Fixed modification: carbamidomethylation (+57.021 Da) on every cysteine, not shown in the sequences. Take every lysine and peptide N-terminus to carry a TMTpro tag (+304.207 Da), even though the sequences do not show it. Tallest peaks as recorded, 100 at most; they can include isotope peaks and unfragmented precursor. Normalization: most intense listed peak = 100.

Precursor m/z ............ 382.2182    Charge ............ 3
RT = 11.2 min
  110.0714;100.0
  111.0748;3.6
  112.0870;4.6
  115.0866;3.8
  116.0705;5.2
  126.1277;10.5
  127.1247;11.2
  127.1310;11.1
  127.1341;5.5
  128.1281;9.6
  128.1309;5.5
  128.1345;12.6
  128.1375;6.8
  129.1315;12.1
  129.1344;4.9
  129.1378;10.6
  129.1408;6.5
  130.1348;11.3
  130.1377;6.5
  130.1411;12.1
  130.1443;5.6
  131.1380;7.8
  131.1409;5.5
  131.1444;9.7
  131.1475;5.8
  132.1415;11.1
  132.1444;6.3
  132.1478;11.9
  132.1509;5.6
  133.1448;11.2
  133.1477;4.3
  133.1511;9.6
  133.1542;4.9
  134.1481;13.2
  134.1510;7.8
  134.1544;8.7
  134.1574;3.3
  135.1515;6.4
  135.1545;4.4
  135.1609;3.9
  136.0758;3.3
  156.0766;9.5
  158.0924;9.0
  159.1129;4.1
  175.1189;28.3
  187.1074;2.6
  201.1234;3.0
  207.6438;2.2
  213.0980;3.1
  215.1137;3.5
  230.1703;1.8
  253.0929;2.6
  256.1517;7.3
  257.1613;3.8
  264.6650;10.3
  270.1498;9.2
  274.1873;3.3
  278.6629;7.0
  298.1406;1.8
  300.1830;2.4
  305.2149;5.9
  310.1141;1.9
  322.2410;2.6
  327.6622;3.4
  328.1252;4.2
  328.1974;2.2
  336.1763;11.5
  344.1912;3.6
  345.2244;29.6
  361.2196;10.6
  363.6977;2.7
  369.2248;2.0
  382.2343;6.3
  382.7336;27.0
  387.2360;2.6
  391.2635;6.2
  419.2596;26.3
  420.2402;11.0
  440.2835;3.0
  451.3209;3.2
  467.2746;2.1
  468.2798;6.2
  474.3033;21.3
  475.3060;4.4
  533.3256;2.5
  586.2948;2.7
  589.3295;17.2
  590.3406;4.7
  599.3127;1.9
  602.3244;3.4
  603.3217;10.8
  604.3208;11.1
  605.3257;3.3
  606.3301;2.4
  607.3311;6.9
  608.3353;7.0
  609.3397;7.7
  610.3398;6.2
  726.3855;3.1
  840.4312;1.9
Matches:
1) NHDLSVR 99%
Molecular formula: C42[13C]7H82N14[15N]2O15
Calculated mass: 1143.6321 Da
Precursor error: +0.6 ppm
Explained intensity: 72%
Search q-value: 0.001
From protein: Actin-histidine N-methyltransferase (SETD3, Q86TU7)
Position in protein: 454-460
Species: Homo sapiens
Precursor neutral mass: 1143.633 Da
Order not shown by the fragments: none
Annotation:
imm(H) 110.0714
imm(H) iso1 111.0748
imm(R-17) 112.0870
reporter ion 126.1277
reporter ion 127.1247
reporter ion 127.1310
reporter ion 127.1341
reporter ion 128.1281
reporter ion 128.1309
reporter ion 128.1345
reporter ion 128.1375
reporter ion 129.1315
reporter ion 129.1344
reporter ion 129.1378
reporter ion 129.1408
reporter ion 130.1348
reporter ion 130.1377
reporter ion 130.1411
reporter ion 130.1443
reporter ion 131.1380
reporter ion 131.1409
reporter ion 131.1444
reporter ion 131.1475
reporter ion 132.1415
reporter ion 132.1444
reporter ion 132.1478
reporter ion 132.1509
reporter ion 133.1448
reporter ion 133.1477
reporter ion 133.1511
reporter ion 133.1542
reporter ion 134.1481
reporter ion 134.1510
reporter ion 134.1544
reporter ion 134.1574
reporter ion 135.1515
reporter ion 135.1545
reporter ion 135.1609
y1-17 158.0924
internal SV-28 159.1129
y1 175.1189
internal SV 187.1074
internal LS 201.1234
internal HD 253.0929
y2-17 257.1613
b2-17(2+) 270.1498
y2 274.1873
b2(2+) 278.6629
intact tag 305.2149
b3-17(2+) 327.6622
b3(2+) 336.1763
y3-17 344.1912
y3 361.2196
y6(2+) 363.6977
a1 391.2635
b1 419.2596
y4 474.3033
y4 iso1 475.3060
y5 589.3295
y6 726.3855

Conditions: This one is from Homo sapiens. Experimental condition: material: cells. Protein digestion was performed with trypsin. Acquired with HCD fragmentation.